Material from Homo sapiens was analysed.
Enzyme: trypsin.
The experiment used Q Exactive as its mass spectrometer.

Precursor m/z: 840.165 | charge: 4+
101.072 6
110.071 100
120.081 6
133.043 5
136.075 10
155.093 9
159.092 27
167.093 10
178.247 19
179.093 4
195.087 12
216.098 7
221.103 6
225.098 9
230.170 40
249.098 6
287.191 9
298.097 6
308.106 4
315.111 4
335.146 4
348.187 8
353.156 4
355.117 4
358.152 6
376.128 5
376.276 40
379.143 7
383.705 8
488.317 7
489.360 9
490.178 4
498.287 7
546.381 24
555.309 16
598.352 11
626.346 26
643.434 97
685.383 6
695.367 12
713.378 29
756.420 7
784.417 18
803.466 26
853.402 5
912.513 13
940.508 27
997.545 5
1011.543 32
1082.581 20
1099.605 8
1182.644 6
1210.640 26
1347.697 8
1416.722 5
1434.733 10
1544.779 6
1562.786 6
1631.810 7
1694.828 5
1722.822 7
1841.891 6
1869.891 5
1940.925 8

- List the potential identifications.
  * (tmt)-GPNGASAGVAAQHSQC(cam)FAAWYGHC(cam)PGLK(tmt) (99%)

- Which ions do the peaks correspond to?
  376.276 -> y1, 489.360 -> y2, 546.381 -> y3, 643.434 -> y4, 803.466 -> y5, 997.545 -> y7, 287.191 -> b1, 498.287 -> b3, 555.309 -> b4, 626.346 -> b5, 713.378 -> b6, 784.417 -> b7, 940.508 -> b9, 1011.543 -> b10, 1082.581 -> b11, 1210.640 -> b12, 1347.697 -> b13, 1434.733 -> b14, 1562.786 -> b15, 1722.822 -> b16, 1869.891 -> b17, 1940.925 -> b18, 695.367 -> b6-H2O, 1416.722 -> b14-H2O, 1544.779 -> b15-H2O, 853.402 -> b16-NH3(2+), 598.352 -> a5, 685.383 -> a6, 756.420 -> a7, 912.513 -> a9, 1182.644 -> a12, 1694.828 -> a16, 1841.891 -> a17, 167.093 -> int. GH-CO, 195.087 -> int. GH, 216.098 -> int. SQ, 225.098 -> int. HS, 298.097 -> int. HC(cam), 308.106 -> int. C(cam)F, 315.111 -> int. C(cam)PG, 335.146 -> int. QHS-H2O, 353.156 -> int. QHS, 355.117 -> int. GHC(cam), 358.152 -> int. YGH, 376.128 -> int. SQC(cam), 379.143 -> int. C(cam)FA, 101.072 -> Imm-Q, 110.071 -> Imm-H, 120.081 -> Imm-F, 133.043 -> Imm-C(cam), 136.075 -> Imm-Y, 159.092 -> Imm-W, 230.170 -> intact tag

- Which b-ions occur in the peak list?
  b1, b3, b4, b5, b6, b7, b9, b10, b11, b12, b13, b14, b15, b16, b17 and b18.

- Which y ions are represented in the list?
  y1, y2, y3, y4, y5 and y7.

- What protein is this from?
  Pyruvate dehydrogenase E1 component subunit beta, mitochondrial (PDHB, P11177), residues 146 to 173.